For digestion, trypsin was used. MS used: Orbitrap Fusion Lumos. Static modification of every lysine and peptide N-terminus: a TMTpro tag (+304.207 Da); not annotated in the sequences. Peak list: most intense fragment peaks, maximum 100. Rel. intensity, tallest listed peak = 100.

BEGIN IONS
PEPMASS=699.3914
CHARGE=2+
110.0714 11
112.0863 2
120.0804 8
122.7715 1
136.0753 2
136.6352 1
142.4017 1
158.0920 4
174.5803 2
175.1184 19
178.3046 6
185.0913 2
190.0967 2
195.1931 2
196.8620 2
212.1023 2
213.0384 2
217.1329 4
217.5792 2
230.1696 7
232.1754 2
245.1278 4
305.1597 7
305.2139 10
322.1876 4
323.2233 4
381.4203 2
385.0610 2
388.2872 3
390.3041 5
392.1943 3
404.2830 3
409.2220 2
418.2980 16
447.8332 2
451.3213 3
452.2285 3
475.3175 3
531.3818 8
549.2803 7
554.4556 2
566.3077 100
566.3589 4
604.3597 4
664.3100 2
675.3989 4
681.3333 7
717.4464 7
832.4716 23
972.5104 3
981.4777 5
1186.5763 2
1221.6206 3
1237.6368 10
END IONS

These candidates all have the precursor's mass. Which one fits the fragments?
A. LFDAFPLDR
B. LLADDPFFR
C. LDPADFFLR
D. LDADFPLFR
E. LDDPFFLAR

B; LLADDPFFR. Looking at matched b and y ions, we get 2 for A, 8 for B, 2 for C, 4 for D and 2 for E.

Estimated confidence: confident
Identified fragments: 175.1184 is y(1)+ | 322.1876 is y(2)+ | 566.3077 is y(4)+ | 681.3333 is y(5)+ | 418.2980 is b(1)+ | 531.3818 is b(2)+ | 717.4464 is b(4)+ | 832.4716 is b(5)+ | 158.0920 is y(1)-NH3+ | 305.1597 is y(2)-NH3+ | 452.2285 is y(3)-NH3+ | 549.2803 is y(4)-NH3+ | 664.3100 is y(5)-NH3+ | 390.3041 is a(1)+ | 217.1329 is int(PF-CO) | 245.1278 is int(PF) | 392.1943 is int(PFF) | 112.0863 is R-NH3 immonium | 120.0804 is F immonium | 305.2139 is tag ion